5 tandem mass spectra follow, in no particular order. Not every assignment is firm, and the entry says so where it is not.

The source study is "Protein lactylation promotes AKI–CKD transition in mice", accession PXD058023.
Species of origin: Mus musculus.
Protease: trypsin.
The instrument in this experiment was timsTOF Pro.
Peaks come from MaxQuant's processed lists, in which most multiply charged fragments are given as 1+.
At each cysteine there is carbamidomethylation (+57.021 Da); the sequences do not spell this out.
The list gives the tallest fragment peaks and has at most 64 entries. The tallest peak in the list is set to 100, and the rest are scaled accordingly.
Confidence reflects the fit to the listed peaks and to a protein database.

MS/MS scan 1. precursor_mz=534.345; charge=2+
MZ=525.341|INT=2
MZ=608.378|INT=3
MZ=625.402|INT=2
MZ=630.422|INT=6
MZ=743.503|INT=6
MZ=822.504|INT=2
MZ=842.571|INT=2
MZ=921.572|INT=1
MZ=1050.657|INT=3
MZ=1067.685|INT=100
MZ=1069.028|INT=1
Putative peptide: VLPQGLK[hydroxyisobutyryl]VK [very weak]
Explained peaks: 525.34 [parent-H2O^2] | 608.38 [b(6)] | 630.42 [y(5)] | 822.50 [b(7)] | 921.57 [b(8)] | 1067.69 [parent]

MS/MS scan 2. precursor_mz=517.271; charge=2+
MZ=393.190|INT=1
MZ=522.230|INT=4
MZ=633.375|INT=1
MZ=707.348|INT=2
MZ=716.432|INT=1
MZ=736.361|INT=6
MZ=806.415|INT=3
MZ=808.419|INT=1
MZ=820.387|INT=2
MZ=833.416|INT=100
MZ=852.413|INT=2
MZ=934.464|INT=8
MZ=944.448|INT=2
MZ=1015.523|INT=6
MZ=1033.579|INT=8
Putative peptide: unknown

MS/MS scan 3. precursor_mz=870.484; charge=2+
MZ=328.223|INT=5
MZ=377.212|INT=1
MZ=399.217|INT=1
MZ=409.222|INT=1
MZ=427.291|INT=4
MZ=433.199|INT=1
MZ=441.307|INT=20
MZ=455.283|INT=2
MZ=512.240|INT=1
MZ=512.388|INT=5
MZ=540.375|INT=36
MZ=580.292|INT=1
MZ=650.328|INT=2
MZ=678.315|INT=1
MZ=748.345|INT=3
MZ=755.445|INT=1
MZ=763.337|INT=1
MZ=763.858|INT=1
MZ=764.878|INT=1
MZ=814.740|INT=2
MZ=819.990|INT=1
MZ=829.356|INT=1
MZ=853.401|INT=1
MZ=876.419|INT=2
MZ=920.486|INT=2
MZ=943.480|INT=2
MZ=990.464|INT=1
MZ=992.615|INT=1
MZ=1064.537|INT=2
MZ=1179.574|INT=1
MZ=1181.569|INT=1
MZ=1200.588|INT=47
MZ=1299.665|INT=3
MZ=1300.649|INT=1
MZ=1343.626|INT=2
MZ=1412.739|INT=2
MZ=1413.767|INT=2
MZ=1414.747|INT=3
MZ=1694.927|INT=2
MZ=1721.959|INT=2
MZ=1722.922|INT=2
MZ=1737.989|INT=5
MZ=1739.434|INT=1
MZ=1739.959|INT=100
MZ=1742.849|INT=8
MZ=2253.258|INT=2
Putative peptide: LK[hydroxyisobutyryl]LVPLNQESVEER [strong]
Chemical formula: C76H130N20O26; Cleavages seen: 7 of 13; Residues the ladder does not order: L1-K2, P5-L6, E9-V11, E12-R14
Explained peaks: 328.22 [b(2)] | 427.29 [int. K[hydroxyisobutyryl]LV] | 433.20 [y(3)] | 441.31 [b(3)] | 540.38 [b(4)] | 650.33 [y(11)^2] | 748.35 [y(6)] | 876.42 [y(7)] | 990.46 [y(8)] | 992.62 [b(8)] | 1200.59 [y(10)] | 1299.67 [y(11)] | 1412.74 [y(12)] | 1739.96 [parent]

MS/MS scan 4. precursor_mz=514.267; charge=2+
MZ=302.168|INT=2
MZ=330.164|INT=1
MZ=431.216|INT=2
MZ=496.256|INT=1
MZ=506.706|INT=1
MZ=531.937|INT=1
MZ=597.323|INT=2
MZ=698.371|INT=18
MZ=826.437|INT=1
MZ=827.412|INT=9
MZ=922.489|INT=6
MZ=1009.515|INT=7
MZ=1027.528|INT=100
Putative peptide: K[Lactyl]ETSSLYK [weak]
Explained peaks: 302.17 [a(2)] | 330.16 [b(2)] | 431.22 [b(3)] | 597.32 [y(5)] | 698.37 [y(6)] | 827.41 [y(7)] | 1027.53 [parent]

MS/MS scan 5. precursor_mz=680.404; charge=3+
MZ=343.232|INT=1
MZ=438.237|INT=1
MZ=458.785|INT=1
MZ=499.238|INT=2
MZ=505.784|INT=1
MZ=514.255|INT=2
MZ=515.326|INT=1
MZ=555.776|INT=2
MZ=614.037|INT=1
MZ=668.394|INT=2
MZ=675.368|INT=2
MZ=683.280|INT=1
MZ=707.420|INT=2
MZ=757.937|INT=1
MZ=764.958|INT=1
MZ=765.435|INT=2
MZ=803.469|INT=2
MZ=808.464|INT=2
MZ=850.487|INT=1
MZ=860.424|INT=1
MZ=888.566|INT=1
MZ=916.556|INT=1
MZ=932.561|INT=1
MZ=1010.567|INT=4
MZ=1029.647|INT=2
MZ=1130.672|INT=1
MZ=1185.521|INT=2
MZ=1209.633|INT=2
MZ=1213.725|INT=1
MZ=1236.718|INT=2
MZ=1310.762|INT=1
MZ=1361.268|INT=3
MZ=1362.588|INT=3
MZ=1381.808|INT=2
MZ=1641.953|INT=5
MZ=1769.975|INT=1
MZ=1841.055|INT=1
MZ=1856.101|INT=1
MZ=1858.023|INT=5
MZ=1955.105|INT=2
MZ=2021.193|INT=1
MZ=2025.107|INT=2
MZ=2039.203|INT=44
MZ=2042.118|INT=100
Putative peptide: no peptide assigned